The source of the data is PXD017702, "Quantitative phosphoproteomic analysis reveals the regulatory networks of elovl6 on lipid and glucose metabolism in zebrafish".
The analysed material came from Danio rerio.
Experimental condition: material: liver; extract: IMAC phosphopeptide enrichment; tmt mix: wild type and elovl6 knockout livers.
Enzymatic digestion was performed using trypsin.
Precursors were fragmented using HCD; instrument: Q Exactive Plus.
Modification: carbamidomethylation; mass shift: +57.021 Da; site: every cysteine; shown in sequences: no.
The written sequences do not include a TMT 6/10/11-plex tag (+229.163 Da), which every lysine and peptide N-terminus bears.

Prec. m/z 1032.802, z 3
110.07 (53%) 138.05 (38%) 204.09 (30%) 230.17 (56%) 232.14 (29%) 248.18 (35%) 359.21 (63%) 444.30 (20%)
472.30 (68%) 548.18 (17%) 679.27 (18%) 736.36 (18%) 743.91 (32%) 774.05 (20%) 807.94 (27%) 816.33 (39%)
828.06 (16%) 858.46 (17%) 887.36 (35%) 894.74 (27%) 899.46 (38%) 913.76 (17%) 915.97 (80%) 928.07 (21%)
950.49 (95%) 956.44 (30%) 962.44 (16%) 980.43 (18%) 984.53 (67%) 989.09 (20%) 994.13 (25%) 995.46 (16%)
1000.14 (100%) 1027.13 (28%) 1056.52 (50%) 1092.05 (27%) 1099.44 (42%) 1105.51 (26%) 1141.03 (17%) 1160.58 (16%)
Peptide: ELPSQDTEKQTDS(ph)PDAHCSDGQL
ID confidence: 0.99
Modified residues: phosphorylation on S13
Molecular formula: C118[13C]8H201N32[15N]2O52PS
Calculated monoisotopic mass: 3095.3796 Da
Intensity explained: 67%
Bonds covered: 11 of 22
Source protein: Dual E2 ubiquitin-conjugating enzyme/E3 ubiquitin-protein ligase BIRC6 isoform X1 (birc6, A0ACD6B748)
Position in protein: 4907-4929
Observed mass: 3095.384 Da
Stretches of unproven order: P3-D6, T7-K9, P14-D15, C18-L23
Assignments: immonium H at 110.07, tag ion at 230.17, b1 at 359.21, a2 at 444.30, b2 at 472.30, y6 at 679.27, b9++ at 743.91, b10++ at 807.94, y7 at 816.33, b11++ at 858.46, y8 at 887.36, b6 at 899.46, b12++ at 915.97, b13-H3PO4++ at 950.49, prec-H3PO4+++ at 1000.14, prec-NH3+++ at 1027.13, b15-H3PO4++ at 1056.52, b16-H3PO4++ at 1092.05, y10 at 1099.44, b15++ at 1105.51, b16++ at 1141.03, b17-H3PO4++ at 1160.58